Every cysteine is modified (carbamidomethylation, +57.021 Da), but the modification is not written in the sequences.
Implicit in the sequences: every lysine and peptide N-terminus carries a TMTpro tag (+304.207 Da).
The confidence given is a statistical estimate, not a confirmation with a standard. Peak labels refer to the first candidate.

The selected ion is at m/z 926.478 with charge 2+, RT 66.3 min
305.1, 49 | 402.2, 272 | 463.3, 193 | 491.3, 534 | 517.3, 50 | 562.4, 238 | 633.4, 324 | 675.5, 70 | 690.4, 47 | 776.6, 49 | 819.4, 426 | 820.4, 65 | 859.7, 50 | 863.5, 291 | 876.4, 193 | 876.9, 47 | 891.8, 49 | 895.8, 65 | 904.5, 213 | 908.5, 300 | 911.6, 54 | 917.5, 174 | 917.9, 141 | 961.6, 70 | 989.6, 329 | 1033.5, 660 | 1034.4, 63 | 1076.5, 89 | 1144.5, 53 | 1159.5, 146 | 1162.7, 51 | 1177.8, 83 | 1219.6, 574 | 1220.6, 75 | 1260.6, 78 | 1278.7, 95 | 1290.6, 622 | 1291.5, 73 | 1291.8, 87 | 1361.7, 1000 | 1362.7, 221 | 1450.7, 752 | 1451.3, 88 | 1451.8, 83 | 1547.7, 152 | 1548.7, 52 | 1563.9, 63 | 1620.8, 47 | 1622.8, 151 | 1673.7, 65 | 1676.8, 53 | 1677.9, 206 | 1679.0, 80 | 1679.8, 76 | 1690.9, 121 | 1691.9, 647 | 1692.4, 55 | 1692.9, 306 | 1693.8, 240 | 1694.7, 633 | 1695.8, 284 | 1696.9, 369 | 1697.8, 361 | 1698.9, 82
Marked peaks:
402.2 → y3 +LNR
517.3 → y4 +D
675.5 → y6 +TG
863.5 → y8 +ST
1033.5 → y10 +GI
1162.7 → y11 +E
1219.6 → y12 +G
1290.6 → y13 +A
1361.7 → y14 +A
491.3 → b1 +W
562.4 → b2 +A
633.4 → b3 +A
690.4 → b4 +G
819.4 → b5 +E
876.4 → b6 +G
989.6 → b7 +I
1076.5 → b8 +S
1177.8 → b9 +T
1278.7 → b10 +T
1450.7 → b12 +GD
1563.9 → b13 +L
1677.9 → b14 +N
1144.5 → y11-H2O
1159.5 → b9-H2O
1260.6 → b10-H2O
463.3 → a1
961.6 → a7
917.5 → precursor-H2O++
820.4 → b5 M+1
1034.4 → y10 M+1
1220.6 → y12 M+1
1291.5 → y13 M+1
1362.7 → y14 M+1
1679.0 → b14 M+1
Possible peptides:
1) WAAGEGISTTGDLNR - almost certain, 99%
PTMs: only the fixed ones
Formula: C73[13C]7H127N21[15N]2O27
Theoretical neutral mass: 1850.9447 Da
Explained intensity: 62%
Bond coverage: 14 of 14
Organism: Streptomyces formicae
Stretches of unproven order: none

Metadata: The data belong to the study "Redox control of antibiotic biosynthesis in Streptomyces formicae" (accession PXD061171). The sample under study is from Streptomyces formicae. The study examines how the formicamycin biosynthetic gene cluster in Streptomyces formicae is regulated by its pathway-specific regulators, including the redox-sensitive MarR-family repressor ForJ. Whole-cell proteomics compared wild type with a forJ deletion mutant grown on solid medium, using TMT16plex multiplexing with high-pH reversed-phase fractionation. Recorded for this sample: material: whole-cell biomass; medium: SFM agar; time: 5 days growth. The proteins were cleaved with trypsin. How were the spectra acquired? On Orbitrap Eclipse, using CID. Expect fragment mass errors of up to 0.5 m/z.